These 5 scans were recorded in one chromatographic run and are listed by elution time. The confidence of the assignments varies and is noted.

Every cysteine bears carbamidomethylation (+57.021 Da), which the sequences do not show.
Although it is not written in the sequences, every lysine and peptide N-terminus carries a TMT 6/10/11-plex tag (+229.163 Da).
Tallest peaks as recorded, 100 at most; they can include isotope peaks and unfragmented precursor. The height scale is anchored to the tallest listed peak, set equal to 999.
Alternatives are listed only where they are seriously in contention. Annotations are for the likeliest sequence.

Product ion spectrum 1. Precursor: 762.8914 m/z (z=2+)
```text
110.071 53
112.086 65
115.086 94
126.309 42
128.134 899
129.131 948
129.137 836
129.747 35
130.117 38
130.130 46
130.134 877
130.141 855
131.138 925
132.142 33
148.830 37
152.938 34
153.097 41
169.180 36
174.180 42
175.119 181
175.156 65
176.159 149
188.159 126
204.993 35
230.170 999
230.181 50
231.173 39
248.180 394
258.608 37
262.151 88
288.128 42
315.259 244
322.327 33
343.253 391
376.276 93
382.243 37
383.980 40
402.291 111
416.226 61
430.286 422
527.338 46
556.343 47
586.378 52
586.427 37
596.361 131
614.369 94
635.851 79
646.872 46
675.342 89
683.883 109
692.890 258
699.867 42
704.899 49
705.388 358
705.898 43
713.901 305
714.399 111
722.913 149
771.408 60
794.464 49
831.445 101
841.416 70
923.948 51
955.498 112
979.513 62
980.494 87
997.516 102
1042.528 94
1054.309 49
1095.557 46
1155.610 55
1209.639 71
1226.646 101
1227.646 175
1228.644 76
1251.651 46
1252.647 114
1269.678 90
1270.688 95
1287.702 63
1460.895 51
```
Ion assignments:
175.119 → y(1)+
262.151 → y(2)+
831.445 → y(7)+
416.226 → y(7)++
343.253 → b(1)+
430.286 → b(2)+
527.338 → b(3)+
997.516 → y(9)-H3PO4+
596.361 → b(4)-H3PO4+
794.464 → b(6)-H3PO4+
315.259 → a(1)+
402.291 → a(2)+
713.901 → prec-H3PO4++
112.086 → R-NH3 immonium
230.170 → tag ion
128.134 → reporter
129.131 → reporter
129.137 → reporter
130.130 → reporter
130.134 → reporter
130.141 → reporter
131.138 → reporter
132.142 → reporter isotope
231.173 → tag ion isotope
714.399 → prec-H3PO4++ isotope
Shortlist:
1) LSPS(ph)PTSQRSR (confidence 0.60)
2) LSPSPTS(ph)QRSR (confidence 0.20)
3) LSPSPT(ph)SQRSR (confidence 0.15)
Taxon: Homo sapiens

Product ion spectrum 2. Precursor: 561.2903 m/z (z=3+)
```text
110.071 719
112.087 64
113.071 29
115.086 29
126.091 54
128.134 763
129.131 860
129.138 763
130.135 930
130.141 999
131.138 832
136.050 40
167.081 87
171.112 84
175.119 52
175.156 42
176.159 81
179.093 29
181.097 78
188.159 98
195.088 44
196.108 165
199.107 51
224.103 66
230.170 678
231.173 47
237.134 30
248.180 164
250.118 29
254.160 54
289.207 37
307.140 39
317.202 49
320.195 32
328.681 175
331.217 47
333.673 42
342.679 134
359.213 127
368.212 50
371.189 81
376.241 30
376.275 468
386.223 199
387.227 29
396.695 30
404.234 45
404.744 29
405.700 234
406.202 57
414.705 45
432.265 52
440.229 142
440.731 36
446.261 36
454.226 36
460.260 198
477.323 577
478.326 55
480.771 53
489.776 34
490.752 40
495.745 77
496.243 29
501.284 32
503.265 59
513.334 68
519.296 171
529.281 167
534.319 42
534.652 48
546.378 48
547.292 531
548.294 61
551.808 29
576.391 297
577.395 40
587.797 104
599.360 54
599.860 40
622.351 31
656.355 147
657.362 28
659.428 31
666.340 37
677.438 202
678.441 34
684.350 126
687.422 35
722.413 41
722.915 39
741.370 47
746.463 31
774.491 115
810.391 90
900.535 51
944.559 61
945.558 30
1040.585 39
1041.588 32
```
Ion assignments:
376.275 → y(1)+
477.323 → y(2)+
576.391 → y(3)+
677.438 → y(4)+
774.491 → y(5)+
359.213 → b(1)+
460.260 → b(2)+
547.292 → b(3)+
684.350 → b(4)+
342.679 → b(4)++
741.370 → b(5)+
371.189 → b(5)++
659.428 → y(4)-H2O+
900.535 → y(7)-H3PO4+
490.752 → y(7)-H2O++
529.281 → b(3)-H2O+
666.340 → b(4)-H2O+
333.673 → b(4)-H2O++
810.391 → b(6)-H3PO4+
405.700 → b(6)-H3PO4++
454.226 → b(7)-H3PO4++
331.217 → a(1)+
432.265 → a(2)+
519.296 → a(3)+
656.355 → a(4)+
171.112 → PT-CO internal
181.097 → PT-H2O internal
195.088 → HG internal
199.107 → PT internal
110.071 → H immonium
230.170 → tag ion
128.134 → reporter
129.131 → reporter
129.138 → reporter
130.135 → reporter
130.141 → reporter
131.138 → reporter
231.173 → tag ion isotope
406.202 → b(6)-H3PO4++ isotope
478.326 → y(2)+ isotope
548.294 → b(3)+ isotope
577.395 → y(3)+ isotope
657.362 → a(4)+ isotope
678.441 → y(4)+ isotope
Shortlist:
1) ETSHGS(ph)PTVTK (confidence 0.99)
Calculated mass: 1680.8490 Da | Error: +0.1 ppm | Bonds covered: 10 of 10 | Taxon: Homo sapiens

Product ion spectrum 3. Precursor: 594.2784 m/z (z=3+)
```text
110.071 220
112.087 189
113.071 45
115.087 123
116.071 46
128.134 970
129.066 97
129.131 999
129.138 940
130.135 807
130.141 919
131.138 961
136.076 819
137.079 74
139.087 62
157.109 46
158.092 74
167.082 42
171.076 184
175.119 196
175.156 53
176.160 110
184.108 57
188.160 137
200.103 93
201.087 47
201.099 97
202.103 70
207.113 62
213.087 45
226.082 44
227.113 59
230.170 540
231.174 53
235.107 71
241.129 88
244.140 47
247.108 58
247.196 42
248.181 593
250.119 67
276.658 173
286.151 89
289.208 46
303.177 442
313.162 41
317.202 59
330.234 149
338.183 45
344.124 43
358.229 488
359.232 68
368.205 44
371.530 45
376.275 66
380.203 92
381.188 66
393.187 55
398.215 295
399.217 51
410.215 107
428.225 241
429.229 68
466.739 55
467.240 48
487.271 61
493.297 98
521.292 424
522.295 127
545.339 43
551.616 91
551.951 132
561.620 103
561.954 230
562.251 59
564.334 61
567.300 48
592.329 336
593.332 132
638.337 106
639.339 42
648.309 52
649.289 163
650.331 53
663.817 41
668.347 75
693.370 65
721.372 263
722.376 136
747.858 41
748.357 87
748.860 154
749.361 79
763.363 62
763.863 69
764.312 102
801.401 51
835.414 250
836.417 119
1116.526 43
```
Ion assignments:
175.119 → y(1)+
358.229 → b(1)+
521.292 → b(2)+
592.329 → b(3)+
721.372 → b(4)+
835.414 → b(5)+
157.109 → y(1)-H2O+
158.092 → y(1)-NH3+
244.140 → y(2)-H3PO4+
428.225 → y(4)-H3PO4+
330.234 → a(1)+
493.297 → a(2)+
564.334 → a(3)+
561.620 → prec-H3PO4+++
112.087 → R-NH3 immonium
136.076 → Y immonium
230.170 → tag ion
128.134 → reporter
129.131 → reporter
129.138 → reporter
130.135 → reporter
130.141 → reporter
131.138 → reporter
137.079 → Y immonium isotope
231.174 → tag ion isotope
359.232 → b(1)+ isotope
429.229 → y(4)-H3PO4+ isotope
522.295 → b(2)+ isotope
593.332 → b(3)+ isotope
722.376 → b(4)+ isotope
836.417 → b(5)+ isotope
Shortlist:
1) QYAENYTRPSS(ph)R (confidence 0.85)
2) QYAENYTRPS(ph)SR (confidence 0.10)
Calculated mass: 1779.8144 Da | Error: -0.6 ppm | Bonds covered: 6 of 11 | Taxon: Homo sapiens

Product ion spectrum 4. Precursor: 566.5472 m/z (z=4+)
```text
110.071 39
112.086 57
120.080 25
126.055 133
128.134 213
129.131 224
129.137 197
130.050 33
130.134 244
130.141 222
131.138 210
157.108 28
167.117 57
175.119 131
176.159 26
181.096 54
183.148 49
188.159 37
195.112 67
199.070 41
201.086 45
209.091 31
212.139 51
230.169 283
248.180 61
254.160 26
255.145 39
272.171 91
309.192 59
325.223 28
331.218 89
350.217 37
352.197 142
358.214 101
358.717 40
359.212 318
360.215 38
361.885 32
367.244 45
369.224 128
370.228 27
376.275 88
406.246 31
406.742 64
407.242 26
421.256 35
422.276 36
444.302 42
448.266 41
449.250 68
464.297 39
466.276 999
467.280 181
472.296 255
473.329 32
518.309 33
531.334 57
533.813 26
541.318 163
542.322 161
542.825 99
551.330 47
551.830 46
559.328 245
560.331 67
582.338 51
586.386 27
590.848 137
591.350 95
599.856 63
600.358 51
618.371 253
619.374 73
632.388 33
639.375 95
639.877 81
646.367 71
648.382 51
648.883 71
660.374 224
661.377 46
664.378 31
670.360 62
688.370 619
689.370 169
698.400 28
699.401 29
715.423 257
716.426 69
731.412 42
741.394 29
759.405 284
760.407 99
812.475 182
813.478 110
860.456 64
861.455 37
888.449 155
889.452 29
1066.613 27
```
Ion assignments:
175.119 → y(1)+
272.171 → y(2)+
369.224 → y(3)+
466.276 → y(4)+
359.212 → b(1)+
472.296 → b(2)+
559.328 → b(3)+
688.370 → b(4)+
759.405 → b(5)+
888.449 → b(6)+
157.108 → y(1)-H2O+
254.160 → y(2)-H2O+
255.145 → y(2)-NH3+
352.197 → y(3)-NH3+
448.266 → y(4)-H2O+
449.250 → y(4)-NH3+
646.367 → y(6)-H3PO4+
590.848 → y(11)-H3PO4++
639.375 → y(12)-H3PO4++
541.318 → b(3)-H2O+
670.360 → b(4)-H2O+
741.394 → b(5)-H2O+
331.218 → a(1)+
444.302 → a(2)+
531.334 → a(3)+
660.374 → a(4)+
731.412 → a(5)+
860.456 → a(6)+
167.117 → PP-CO internal
195.112 → PP internal
201.086 → EA internal
367.244 → PLR internal
464.297 → PPLR internal
632.388 → PPPLRA internal
112.086 → R-NH3 immonium
230.169 → tag ion
128.134 → reporter
129.131 → reporter
129.137 → reporter
130.134 → reporter
130.141 → reporter
131.138 → reporter
360.215 → b(1)+ isotope
370.228 → y(3)+ isotope
467.280 → y(4)+ isotope
560.331 → b(3)+ isotope
591.350 → y(11)-H3PO4++ isotope
639.877 → y(12)-H3PO4++ isotope
661.377 → a(4)+ isotope
689.370 → b(4)+ isotope
760.407 → b(5)+ isotope
861.455 → a(6)+ isotope
889.452 → b(6)+ isotope
Shortlist:
1) ELSEAEPPPLRAPT(ph)PPPR (confidence 0.99)
Calculated mass: 2262.1612 Da | Error: -0.7 ppm | Bonds covered: 10 of 17 | Taxon: Homo sapiens

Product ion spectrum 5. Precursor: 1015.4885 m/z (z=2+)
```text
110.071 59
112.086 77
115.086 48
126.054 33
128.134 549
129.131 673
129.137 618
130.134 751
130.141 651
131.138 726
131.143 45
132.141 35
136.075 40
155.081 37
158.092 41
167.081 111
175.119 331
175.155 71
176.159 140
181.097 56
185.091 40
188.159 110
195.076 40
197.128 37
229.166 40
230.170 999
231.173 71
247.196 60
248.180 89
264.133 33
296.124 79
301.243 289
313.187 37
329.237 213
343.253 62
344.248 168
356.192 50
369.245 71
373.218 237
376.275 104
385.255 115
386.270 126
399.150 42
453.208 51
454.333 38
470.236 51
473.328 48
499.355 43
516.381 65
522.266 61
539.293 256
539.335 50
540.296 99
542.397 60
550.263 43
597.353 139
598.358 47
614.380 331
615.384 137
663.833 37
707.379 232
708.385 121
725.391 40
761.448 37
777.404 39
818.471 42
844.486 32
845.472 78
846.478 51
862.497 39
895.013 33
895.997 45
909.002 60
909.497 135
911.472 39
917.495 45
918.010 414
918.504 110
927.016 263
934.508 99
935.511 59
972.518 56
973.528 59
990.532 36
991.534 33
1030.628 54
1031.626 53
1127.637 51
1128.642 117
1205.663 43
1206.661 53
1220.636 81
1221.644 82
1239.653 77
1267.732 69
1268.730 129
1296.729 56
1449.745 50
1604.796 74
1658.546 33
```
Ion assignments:
175.119 → y(1)+
373.218 → y(3)+
386.270 → b(1)+
499.355 → b(2)+
614.380 → b(3)+
761.448 → b(4)+
862.497 → b(5)+
158.092 → y(1)-NH3+
356.192 → y(3)-NH3+
539.293 → y(5)-H3PO4+
707.379 → y(7)-H3PO4+
597.353 → b(3)-NH3+
844.486 → b(5)-H2O+
845.472 → b(5)-NH3+
1127.637 → b(8)-H3PO4+
112.086 → R-NH3 immonium
230.170 → tag ion
128.134 → reporter
129.131 → reporter
129.137 → reporter
130.134 → reporter
130.141 → reporter
131.138 → reporter
131.143 → reporter
132.141 → reporter isotope
231.173 → tag ion isotope
540.296 → y(5)-H3PO4+ isotope
598.358 → b(3)-NH3+ isotope
615.384 → b(3)+ isotope
708.385 → y(7)-H3PO4+ isotope
846.478 → b(5)-NH3+ isotope
Shortlist:
1) RIDFTPVS(ph)PAPS(ph)PTR (confidence 0.90)
2) RIDFT(ph)PVSPAPS(ph)PTR (confidence 0.10)
Calculated mass: 2028.9638 Da | Error: -0.7 ppm | Bonds covered: 7 of 14 | Taxon: Homo sapiens

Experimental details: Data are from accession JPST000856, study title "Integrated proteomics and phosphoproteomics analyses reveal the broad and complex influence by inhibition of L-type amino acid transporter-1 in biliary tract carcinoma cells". Organism: Homo sapiens. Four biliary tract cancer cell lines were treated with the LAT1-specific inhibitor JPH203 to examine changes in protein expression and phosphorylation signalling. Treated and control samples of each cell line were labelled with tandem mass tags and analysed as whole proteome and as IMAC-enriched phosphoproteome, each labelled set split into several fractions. Cells treated with JPH203 for 1 day; proteins digested, TMT-labelled, phosphopeptides enriched by immobilized metal affinity chromatography (IMAC) or whole proteome analysed; fractionated; LC-MS/MS on Q Exactive with MS2-based TMT quantitation. Protease for the digest: trypsin. Instrument used: Q Exactive.